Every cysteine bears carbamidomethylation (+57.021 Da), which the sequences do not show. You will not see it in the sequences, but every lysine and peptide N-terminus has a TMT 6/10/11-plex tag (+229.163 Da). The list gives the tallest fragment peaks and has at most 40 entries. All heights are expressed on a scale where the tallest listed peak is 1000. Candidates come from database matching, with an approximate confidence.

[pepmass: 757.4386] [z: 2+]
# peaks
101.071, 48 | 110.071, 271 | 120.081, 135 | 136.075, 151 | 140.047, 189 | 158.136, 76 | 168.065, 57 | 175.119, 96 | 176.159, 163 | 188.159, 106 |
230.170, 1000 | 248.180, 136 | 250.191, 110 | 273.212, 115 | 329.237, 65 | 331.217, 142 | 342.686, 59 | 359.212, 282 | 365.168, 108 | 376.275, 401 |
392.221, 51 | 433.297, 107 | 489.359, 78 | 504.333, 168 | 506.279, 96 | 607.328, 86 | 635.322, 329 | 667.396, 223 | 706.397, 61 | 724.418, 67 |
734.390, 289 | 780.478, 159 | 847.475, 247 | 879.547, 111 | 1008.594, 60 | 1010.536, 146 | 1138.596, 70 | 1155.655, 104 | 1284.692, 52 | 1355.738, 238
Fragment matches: 230.170 (intact tag) | 376.275 (y1) | 635.322 (b3) | 734.390 (b4) | 359.212 (b1) | 847.475 (b5) | 667.396 (y3) | 504.333 (y2) | 780.478 (y4) | 136.075 (imm Y) | 1010.536 (b6) | 331.217 (a1) | 120.081 (imm F) | 879.547 (y5) | 1155.655 (y7) | 506.279 (b2) | 607.328 (a3) | 1138.596 (b7) | 706.397 (a4) | 1008.594 (y6) | 101.071 (imm Q)
Leading candidate: EFEVLYQK
Confidence: 0.99
Molecular formula: C66[13C]8H114N12[15N]2O19; Matched intensity: 67%; Cleavages seen: 7 of 7; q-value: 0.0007; Order taken from the database: none

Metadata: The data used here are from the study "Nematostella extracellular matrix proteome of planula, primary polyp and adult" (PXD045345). The sample was obtained from Nematostella vectensis. The sample: material: decellularized mesoglea (extracellular matrix). The proteins underwent trypsin digestion. Acquisition instrument: Q Exactive.